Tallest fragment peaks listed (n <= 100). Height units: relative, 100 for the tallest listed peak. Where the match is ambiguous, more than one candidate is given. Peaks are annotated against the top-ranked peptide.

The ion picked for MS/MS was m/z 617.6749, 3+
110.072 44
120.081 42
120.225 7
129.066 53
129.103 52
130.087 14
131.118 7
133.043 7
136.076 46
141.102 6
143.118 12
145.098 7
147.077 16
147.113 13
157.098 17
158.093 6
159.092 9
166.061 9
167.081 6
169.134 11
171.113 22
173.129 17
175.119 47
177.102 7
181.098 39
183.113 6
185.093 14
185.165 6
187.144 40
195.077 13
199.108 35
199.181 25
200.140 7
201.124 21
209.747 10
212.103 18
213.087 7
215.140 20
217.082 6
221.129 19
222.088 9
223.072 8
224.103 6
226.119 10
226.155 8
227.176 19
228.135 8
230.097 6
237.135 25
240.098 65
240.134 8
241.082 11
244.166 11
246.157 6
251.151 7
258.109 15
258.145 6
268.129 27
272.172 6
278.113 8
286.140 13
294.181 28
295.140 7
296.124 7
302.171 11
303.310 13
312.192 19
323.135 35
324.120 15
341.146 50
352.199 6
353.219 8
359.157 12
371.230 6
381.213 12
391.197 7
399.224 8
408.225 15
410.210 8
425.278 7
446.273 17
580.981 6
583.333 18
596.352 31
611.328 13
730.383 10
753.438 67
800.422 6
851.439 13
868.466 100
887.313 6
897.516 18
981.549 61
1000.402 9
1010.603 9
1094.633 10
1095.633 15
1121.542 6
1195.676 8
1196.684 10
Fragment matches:
110.072,H immonium
158.093,y1-NH3
175.119,y1
240.098,b2-H2O
241.082,b2-NH3
246.157,y2
258.109,b2
268.129,internal SPT-H2O
286.140,internal SPT
294.181,internal PTI-H2O
302.171,internal TLS
312.192,internal PTI
341.146,b3-H2O
359.157,b3
399.224,internal TLSP
425.278,internal PTII
446.273,y4
583.333,y5
753.438,y7
851.439,y8-NH3
868.466,y8
981.549,y9
1094.633,y10
1195.676,y11
1196.684,y11 13C
ID: EQTLSPTIIN[Deamidated]GLHSIAR
Conf.: 0.99
Monoisotopic mass: 1849.9898 Da; Share of listed intensity explained: 38%; Bonds covered: 11 of 16; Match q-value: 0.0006; Precursor neutral mass: 1850.003 Da; Residues whose order the peaks leave open: E1-Q2, L4-P6, G11-L12, S14-I15

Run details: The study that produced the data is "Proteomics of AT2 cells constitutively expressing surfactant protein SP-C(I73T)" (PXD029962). Taxonomy: Mus musculus. Proteins were subjected to digestion with trypsin. Tandem mass spectra were obtained on Q Exactive HF by means of HCD fragmentation.